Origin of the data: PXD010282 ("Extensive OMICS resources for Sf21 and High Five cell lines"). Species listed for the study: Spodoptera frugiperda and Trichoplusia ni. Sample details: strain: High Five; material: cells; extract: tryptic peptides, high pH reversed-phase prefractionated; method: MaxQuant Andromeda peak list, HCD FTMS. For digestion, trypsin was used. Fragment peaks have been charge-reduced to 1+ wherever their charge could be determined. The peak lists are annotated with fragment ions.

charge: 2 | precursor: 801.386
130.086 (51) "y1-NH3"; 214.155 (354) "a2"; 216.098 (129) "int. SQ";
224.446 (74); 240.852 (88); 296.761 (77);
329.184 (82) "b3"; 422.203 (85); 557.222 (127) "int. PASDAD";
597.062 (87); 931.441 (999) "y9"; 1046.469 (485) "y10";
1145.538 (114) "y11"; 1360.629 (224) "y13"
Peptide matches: {"QLSQVDPASDADLDK": 0.90}
Molecular formula: C66H108N18O28
Share of listed intensity explained: 86%
Bond coverage: 5 of 14
Neutral mass: 1600.757 Da
Residues whose order the peaks leave open: Q1-L2, P7-K15